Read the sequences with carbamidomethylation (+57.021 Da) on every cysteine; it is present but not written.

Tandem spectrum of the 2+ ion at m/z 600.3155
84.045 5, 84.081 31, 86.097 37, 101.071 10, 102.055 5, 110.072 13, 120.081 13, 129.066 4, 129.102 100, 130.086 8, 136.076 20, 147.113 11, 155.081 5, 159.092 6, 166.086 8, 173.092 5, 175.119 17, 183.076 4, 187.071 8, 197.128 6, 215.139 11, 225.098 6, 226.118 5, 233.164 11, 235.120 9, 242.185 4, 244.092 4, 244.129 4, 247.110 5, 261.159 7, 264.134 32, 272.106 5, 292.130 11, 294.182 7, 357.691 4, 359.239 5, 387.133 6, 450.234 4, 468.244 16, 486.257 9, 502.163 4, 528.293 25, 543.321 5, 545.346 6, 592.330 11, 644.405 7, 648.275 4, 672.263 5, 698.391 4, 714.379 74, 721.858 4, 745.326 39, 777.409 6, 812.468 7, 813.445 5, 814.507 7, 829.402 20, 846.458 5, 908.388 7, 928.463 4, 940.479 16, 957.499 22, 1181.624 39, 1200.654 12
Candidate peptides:
#1 ELKDPEEALR, probability 0.98
Modified residues: none
Theoretical neutral mass: 1198.6194 Da
Mass error: -2.4 ppm
Matched intensity: 33%
Species: Nematostella vectensis
Neutral mass: 1198.616 Da
Stretches of unproven order: E1-L2, P5-E7, A8-L9
Peaks accounted for:
84.045 5 <imm E-H2O>, 84.081 31 <imm K-NH3>, 86.097 37 <imm L/I>, 101.071 10 <n/a>, 102.055 5 <a1>, 110.072 13 <n/a>, 120.081 13 <n/a>, 129.066 4 <n/a>, 129.102 100 <n/a>, 130.086 8 <n/a>, 136.076 20 <n/a>, 147.113 11 <n/a>, 155.081 5 <n/a>, 159.092 6 <n/a>, 166.086 8 <n/a>, 173.092 5 <n/a>, 175.119 17 <y1>, 183.076 4 <n/a>, 187.071 8 <n/a>, 197.128 6 <n/a>, 215.139 11 <a2>, 225.098 6 <n/a>, 226.118 5 <n/a>, 233.164 11 <n/a>, 235.120 9 <n/a>, 242.185 4 <n/a>, 244.092 4 <n/a>, 244.129 4 <n/a>, 247.110 5 <n/a>, 261.159 7 <n/a>, 264.134 32 <n/a>, 272.106 5 <n/a>, 292.130 11 <n/a>, 294.182 7 <n/a>, 357.691 4 <y6 2+>, 359.239 5 <y3>, 387.133 6 <n/a>, 450.234 4 <n/a>, 468.244 16 <b4-H2O>, 486.257 9 <b4>, 502.163 4 <n/a>, 528.293 25 <n/a>, 543.321 5 <n/a>, 545.346 6 <n/a>, 592.330 11 <n/a>, 644.405 7 <n/a>, 648.275 4 <n/a>, 672.263 5 <n/a>, 698.391 4 <n/a>, 714.379 74 <y6>, 721.858 4 <n/a>, 745.326 39 <n/a>, 777.409 6 <n/a>, 812.468 7 <n/a>, 813.445 5 <n/a>, 814.507 7 <n/a>, 829.402 20 <y7>, 846.458 5 <n/a>, 908.388 7 <n/a>, 928.463 4 <n/a>, 940.479 16 <y8-NH3>, 957.499 22 <y8>, 1181.624 39 <n/a>, 1200.654 12 <n/a>

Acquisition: Source species: Nematostella vectensis. Cleaved with trypsin. Source instrument: Q Exactive. Fragment m/z values are singly charged equivalents where a charge could be assigned, and as recorded otherwise.